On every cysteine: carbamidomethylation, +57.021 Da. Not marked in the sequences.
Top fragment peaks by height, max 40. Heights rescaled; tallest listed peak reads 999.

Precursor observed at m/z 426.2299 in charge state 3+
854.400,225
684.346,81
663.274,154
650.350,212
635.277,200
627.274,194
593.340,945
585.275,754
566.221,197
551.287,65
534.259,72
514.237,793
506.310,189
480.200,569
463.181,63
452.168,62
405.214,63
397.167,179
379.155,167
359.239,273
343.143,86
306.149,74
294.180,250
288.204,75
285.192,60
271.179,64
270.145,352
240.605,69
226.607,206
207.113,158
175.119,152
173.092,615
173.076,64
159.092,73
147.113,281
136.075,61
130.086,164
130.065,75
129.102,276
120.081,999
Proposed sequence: NRQDAVSFALR
Match probability: 99%
Modified residues: none; Calculated mass: 1275.6684 Da; Precursor mass error: -0.4 ppm; Backbone bonds with an ion: 7 of 10; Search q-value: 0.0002; Measured neutral mass: 1275.668 Da; Order not shown by the fragments: N1-D4
Peak labels: 120.081: imm. F | 593.340: y5 | 514.237: b4 | 585.275: b5 | 359.239: y3 | 506.310: y4 | 175.119: y1 | 684.346: b6 | 288.204: y2 | 271.179: y2-NH3 | 405.214: internal AVSF

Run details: Species in the dataset: Spodoptera frugiperda and Trichoplusia ni. Recorded for this sample: strain: High Five; material: cells; extract: tryptic peptides, high pH reversed-phase prefractionated; method: MaxQuant Andromeda peak list, HCD FTMS. The peptides result from digestion with trypsin. Note that fragments of known charge are reported as if singly charged.